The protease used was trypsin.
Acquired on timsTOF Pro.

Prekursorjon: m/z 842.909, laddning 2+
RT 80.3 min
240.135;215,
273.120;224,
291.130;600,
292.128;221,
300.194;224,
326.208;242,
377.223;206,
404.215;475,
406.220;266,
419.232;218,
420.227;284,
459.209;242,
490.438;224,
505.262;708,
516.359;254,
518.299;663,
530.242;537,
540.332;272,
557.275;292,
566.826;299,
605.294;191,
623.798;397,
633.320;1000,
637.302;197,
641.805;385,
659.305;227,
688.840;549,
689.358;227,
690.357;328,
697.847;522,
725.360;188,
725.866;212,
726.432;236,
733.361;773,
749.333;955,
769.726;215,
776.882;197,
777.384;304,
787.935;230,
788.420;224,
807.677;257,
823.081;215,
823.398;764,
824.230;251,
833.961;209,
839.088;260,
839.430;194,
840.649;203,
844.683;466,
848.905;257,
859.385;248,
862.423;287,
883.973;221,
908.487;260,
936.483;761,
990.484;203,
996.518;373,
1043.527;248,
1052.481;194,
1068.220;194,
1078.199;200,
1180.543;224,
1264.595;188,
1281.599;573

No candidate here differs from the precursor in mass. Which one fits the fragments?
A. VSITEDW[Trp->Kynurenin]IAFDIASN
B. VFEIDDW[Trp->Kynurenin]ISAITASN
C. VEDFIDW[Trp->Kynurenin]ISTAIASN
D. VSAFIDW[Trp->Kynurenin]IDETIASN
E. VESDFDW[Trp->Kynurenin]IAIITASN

D: VSAFIDW[Trp->Kynurenin]IDETIASN. For the b and y ions, the match counts are 4 for A, 3 for B, 3 for C, 12 for D and 3 for E.

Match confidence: 0.90
Assignments: b3-H2O 240.135, y3-H2O 273.120, y3 291.130, y4 404.215, internal-SAFI 419.232, internal-IDET 459.209, y5 505.262, b5 518.299, b6 633.320, y7 749.333, b7 823.398, y8 862.423, a8 908.487, b8 936.483, y9 1052.481, b10 1180.543, b11 1281.599